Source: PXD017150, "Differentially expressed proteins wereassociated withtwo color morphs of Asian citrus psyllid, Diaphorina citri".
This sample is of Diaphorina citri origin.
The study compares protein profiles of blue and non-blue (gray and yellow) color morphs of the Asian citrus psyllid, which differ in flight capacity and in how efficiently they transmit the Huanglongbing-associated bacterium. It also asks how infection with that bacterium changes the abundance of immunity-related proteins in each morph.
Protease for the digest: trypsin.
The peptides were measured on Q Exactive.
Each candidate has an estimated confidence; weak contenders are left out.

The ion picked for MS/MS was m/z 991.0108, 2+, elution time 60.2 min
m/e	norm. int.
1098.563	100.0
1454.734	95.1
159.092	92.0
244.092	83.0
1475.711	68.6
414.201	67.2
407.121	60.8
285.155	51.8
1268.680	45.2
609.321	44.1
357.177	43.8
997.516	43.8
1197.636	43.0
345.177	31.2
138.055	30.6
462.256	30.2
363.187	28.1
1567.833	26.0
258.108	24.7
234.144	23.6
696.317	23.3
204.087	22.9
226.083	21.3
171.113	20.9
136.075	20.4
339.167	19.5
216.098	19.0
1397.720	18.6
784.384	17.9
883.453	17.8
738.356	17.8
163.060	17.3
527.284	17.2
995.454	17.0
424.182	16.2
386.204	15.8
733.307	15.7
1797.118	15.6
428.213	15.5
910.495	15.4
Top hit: AVNELGEAVTSSTLFVESK
Estimated probability: 99%
Share of listed intensity explained: 71%
Bond coverage: 14 of 18
Protein: LOW QUALITY PROTEIN: titin (LOC103524768, A0A3Q0IN52)
Protein positions: 1785-1803
Organism: Diaphorina citri
Observed mass: 1980.007 Da
Order not fixed by the main ion series: A1-V2, S12-L14, S18-K19
Peak identities: 171.113 = b2; 216.098 = internal NE-CO; 226.083 = internal NE-H2O; 234.144 = y2; 244.092 = internal NE; 258.108 = internal GEA; 285.155 = b3; 339.167 = internal NEL-H2O; 345.177 = y3-H2O; 357.177 = internal NEL; 363.187 = y3; 386.204 = a4; 414.201 = b4; 462.256 = y4; 527.284 = b5; 609.321 = y5; 696.317 = b7-NH3; 784.384 = b8; 883.453 = b9; 910.495 = y8; 997.516 = y9; 1098.563 = y10; 1197.636 = y11; 1268.680 = y12; 1397.720 = y13; 1454.734 = y14; 1567.833 = y15